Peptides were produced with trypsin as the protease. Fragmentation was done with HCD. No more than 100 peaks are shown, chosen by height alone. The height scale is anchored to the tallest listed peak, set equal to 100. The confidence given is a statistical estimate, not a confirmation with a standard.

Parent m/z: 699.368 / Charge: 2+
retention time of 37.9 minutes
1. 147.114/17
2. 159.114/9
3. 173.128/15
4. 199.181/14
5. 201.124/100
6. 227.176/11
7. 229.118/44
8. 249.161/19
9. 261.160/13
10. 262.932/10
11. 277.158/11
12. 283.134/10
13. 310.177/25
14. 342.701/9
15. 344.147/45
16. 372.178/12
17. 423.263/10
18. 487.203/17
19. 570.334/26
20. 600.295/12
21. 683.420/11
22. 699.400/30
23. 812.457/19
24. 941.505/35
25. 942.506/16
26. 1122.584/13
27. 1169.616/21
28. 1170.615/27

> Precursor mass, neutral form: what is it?
1396.721 Da, found by subtracting 1.00728 from the m/z and multiplying the difference by 2.

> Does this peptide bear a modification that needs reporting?
None.

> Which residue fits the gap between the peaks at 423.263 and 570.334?
Difference 147.071, in line with phenylalanine (F) (residue mass 147.068).

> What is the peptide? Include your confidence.
VEDIEEIFLYK
Confidence: 99%

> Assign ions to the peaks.
147.114 -> y1 | 201.124 -> a2 | 229.118 -> b2 | 249.161 -> LY-CO internal | 261.160 -> IF internal | 277.158 -> LY internal | 310.177 -> y2 | 344.147 -> b3 | 372.178 -> IEE internal | 423.263 -> y3 | 487.203 -> EDIE internal | 570.334 -> y4 | 683.420 -> y5 | 812.457 -> y6 | 941.505 -> y7 | 942.506 -> y7 M+1 | 1169.616 -> y9 | 1170.615 -> y9 M+1

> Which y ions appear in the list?
y1, y2, y3, y4, y5, y6, y7 and y9.

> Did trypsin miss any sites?
No.

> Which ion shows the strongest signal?
The signal at m/z 201.124 corresponds to a2, namely the first 2 residues (VE), charge 1+, minus CO.